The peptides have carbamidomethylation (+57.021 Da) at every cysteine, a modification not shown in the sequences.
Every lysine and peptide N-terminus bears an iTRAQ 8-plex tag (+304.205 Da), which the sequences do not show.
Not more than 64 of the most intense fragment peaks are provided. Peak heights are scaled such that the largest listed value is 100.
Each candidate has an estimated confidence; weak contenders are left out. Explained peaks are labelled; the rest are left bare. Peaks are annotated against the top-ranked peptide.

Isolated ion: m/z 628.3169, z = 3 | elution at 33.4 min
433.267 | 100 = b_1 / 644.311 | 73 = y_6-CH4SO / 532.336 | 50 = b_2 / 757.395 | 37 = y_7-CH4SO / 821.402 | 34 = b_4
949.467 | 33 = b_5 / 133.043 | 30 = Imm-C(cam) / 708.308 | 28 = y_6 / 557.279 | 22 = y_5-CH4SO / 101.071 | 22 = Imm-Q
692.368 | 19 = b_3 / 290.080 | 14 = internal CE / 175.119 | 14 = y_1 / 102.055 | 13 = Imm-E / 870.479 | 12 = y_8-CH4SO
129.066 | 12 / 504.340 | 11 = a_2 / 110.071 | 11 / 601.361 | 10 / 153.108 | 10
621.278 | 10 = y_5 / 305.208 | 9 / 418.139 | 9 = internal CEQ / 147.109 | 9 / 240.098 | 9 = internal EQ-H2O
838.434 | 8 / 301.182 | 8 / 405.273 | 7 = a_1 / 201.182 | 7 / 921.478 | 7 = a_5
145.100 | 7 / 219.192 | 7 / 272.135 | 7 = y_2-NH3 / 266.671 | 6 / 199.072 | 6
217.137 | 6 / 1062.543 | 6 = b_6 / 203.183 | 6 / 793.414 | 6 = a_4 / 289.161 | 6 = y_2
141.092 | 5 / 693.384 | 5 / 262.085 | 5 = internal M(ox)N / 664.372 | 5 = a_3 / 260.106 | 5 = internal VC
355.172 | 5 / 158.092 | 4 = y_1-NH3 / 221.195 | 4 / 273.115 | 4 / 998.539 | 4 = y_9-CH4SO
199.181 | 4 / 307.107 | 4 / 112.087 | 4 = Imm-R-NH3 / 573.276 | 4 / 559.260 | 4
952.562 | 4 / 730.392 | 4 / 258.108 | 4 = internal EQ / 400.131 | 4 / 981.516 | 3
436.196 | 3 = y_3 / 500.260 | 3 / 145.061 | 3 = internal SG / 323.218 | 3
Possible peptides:
#1 QVCEQLISGQM(ox)NR (confidence 0.99)
Modifications: oxidation on M11; Elemental formula: C69[13C]7H131N24[15N]O26S2; Monoisotopic mass: 1881.9344 Da; Error: -2.9 ppm; Intensity explained: 77%; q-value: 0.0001; Measured neutral mass: 1881.929 Da; Order not fixed by the main ion series: G9-Q10

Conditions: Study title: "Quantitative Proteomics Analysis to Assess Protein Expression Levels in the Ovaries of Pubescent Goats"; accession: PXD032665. Sample: Capra hircus. Proteins were proteolysed with trypsin. Instrument of acquisition: Q Exactive HF.